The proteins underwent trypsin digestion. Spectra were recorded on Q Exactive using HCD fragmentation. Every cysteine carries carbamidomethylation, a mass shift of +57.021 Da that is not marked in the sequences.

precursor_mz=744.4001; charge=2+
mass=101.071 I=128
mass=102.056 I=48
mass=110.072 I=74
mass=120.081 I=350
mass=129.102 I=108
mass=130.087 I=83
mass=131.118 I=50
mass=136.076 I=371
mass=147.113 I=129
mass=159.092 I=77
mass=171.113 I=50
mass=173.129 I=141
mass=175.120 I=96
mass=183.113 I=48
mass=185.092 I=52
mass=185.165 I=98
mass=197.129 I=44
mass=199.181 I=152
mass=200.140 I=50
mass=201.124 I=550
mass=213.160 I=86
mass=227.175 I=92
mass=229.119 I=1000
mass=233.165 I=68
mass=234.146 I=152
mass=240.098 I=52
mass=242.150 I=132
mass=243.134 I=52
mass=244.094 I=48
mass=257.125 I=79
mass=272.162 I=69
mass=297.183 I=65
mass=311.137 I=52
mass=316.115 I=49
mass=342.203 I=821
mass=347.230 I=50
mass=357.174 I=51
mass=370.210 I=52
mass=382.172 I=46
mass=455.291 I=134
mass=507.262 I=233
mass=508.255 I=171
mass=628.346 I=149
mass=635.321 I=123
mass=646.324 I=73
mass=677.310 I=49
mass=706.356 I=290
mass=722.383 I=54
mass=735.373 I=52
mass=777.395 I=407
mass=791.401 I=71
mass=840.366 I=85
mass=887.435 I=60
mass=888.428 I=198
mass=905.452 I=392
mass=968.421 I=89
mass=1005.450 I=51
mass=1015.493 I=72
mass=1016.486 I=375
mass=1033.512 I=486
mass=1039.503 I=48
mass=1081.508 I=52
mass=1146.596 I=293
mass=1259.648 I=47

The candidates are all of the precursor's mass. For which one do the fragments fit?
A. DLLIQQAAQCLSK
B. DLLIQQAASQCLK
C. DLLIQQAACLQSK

Selected: A, DLLIQQAAQCLSK.

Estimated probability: 0.99
Annotation: 229.12 (b(2)+), 342.20 (b(3)+), 201.12 (a(2)+), 1033.51 (y(9)+), 777.40 (y(7)+), 905.45 (y(8)+), 1016.49 (y(9)-NH3+), 1146.60 (y(10)+), 706.36 (y(6)+), 507.26 (y(4)+), 888.43 (y(8)-NH3+), 508.26 (y(9)-H2O++), 234.15 (y(2)+), 199.18 (internal LL-CO), 455.29 (b(4)+), 242.15 (internal IQ), 147.11 (y(1)+), 101.07 (Q immonium), 635.32 (y(5)+), 129.10 (y(1)-H2O+), 227.18 (internal LL), 130.09 (y(1)-NH3+), 257.13 (internal QQ), 1015.49 (y(9)-H2O+), 887.44 (y(8)-H2O+), 370.21 (internal IQQ), 347.23 (y(3)+)